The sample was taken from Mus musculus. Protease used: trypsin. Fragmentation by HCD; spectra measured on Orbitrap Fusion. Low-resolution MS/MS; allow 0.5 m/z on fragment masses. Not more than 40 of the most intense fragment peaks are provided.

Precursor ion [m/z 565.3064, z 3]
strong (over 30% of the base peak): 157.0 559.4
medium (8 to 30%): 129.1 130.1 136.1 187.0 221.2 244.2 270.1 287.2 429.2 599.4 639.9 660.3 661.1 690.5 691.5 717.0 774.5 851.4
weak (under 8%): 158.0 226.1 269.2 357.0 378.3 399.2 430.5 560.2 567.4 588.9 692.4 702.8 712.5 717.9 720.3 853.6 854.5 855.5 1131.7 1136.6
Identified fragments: 244.2 = y2 +PK, 378.3 = y6(2+), 1131.7 = y9 +NYV, 639.9 = y10(2+) +F, 690.5 = y11(2+) +T, 129.1 = y1-H2O, 130.1 = y1-NH3, 226.1 = y2-H2O, 399.2 = b3-NH3, 717.0 = b11-H2O(2+), 287.2 = a2, 660.3 = b5-NH3 or b10-H2O(2+), 774.5 = b12(2+) or y12-H2O(2+), 559.4 = precursor-H2O(3+), 136.1 = Imm-Y
Match: QWTFNYVLRELPK (firm, 99%)
Modified residues: none
Molecular formula: C81H120N20O20
Error: -0.8 ppm
Bond coverage: 5 of 12
From protein: Rab-like protein 6 (Rabl6, Q5U3K5)
Taxon: Mus musculus
Neutral mass: 1692.897 Da